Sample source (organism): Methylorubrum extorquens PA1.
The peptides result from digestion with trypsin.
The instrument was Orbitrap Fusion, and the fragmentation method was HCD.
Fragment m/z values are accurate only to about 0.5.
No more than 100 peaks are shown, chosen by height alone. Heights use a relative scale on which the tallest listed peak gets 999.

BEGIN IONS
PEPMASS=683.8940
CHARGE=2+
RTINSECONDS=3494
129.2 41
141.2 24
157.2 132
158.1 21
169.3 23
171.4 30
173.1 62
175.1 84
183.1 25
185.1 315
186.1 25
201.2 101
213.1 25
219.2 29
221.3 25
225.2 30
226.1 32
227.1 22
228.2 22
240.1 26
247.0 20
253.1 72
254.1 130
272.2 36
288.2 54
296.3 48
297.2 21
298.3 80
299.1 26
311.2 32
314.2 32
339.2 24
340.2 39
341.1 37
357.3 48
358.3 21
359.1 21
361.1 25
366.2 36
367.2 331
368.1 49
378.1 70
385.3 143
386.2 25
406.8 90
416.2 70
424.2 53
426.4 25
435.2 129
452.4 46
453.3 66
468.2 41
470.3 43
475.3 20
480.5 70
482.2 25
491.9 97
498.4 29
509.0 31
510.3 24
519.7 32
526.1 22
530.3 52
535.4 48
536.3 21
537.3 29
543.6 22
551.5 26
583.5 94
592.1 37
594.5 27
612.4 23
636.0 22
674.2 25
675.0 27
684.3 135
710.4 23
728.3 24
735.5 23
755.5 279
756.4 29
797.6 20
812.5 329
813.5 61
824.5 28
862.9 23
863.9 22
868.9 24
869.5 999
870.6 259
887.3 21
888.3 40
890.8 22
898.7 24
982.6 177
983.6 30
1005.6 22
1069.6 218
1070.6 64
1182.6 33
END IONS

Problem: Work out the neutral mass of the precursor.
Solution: First m/z − 1.00728, then × 2: 1365.773 Da.

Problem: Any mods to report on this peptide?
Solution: No, none to report.

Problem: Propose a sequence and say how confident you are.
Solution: ALLSLGGPQNGAIR
Confidence: 0.99

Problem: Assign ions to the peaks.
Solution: {"869.5": "y9", "367.2": "b4-H2O", "812.5": "y8", "185.1": "b2", "755.5": "y7", "870.6": "y9 iso1", "1069.6": "y11", "982.6": "y10", "385.3": "b4", "157.2": "a2 or y1-H2O", "435.2": "y9++", "491.9": "y10++", "406.8": "y8++", "175.1": "y1", "298.3": "b3", "416.2": "y4", "1070.6": "y11 iso1", "813.5": "y8 iso1", "288.2": "y2", "530.3": "y5", "368.1": "b4-H2O iso1", "357.3": "a4", "470.3": "a5", "1182.6": "y12", "983.6": "y10 iso1", "756.4": "y7 iso1", "537.3": "b6-H2O", "498.4": "b5", "594.5": "b7-H2O", "386.2": "b4 iso1", "612.4": "b7"}

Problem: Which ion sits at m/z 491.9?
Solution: Peak m/z 491.9 -> y10++: the last 10 residues (LGGPQNGAIR), charge 2+.